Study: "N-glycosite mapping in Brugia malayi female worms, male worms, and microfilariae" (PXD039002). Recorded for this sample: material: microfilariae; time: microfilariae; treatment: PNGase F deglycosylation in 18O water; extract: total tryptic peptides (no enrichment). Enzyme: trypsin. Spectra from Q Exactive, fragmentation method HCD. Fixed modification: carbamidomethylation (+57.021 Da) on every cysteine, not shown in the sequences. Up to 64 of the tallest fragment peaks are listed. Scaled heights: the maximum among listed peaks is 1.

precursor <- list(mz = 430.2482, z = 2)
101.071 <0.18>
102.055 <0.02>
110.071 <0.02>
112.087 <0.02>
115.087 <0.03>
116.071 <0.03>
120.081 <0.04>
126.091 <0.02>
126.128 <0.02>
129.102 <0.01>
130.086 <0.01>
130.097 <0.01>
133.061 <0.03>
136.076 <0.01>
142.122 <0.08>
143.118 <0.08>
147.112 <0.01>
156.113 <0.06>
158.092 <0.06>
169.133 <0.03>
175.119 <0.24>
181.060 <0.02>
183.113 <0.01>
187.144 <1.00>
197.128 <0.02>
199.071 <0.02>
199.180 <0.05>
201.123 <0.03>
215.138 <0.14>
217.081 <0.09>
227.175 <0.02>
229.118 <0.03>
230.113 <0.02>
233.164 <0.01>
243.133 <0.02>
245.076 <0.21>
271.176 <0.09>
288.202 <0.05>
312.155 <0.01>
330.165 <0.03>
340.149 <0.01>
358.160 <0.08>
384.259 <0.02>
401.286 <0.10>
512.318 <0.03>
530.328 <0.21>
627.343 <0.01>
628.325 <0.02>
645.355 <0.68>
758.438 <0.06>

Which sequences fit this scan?
  TLDELIR, probability 95%

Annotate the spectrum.
- 102.055: imm(E)
- 112.087: imm(R-NH3)
- 158.092: y1-NH3+
- 175.119: y1+
- 187.144: a2+
- 197.128: b2-H2O+
- 199.180: internal LI-CO
- 201.123: internal LD-CO
- 215.138: b2+
- 217.081: internal DE-CO
- 227.175: internal LI
- 229.118: internal LD
- 243.133: internal EL
- 245.076: internal DE
- 271.176: y2-NH3+
- 288.202: y2+
- 312.155: b3-H2O+
- 330.165: b3+
- 340.149: internal LDE-H2O
- 358.160: internal LDE
- 384.259: y3-NH3+
- 401.286: y3+
- 512.318: y4-H2O+
- 530.328: y4+
- 627.343: y5-H2O+
- 628.325: y5-NH3+
- 645.355: y5+
- 758.438: y6+

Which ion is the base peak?
It is a2+ at m/z 187.144: the first 2 residues (TL), charge 1+, minus CO.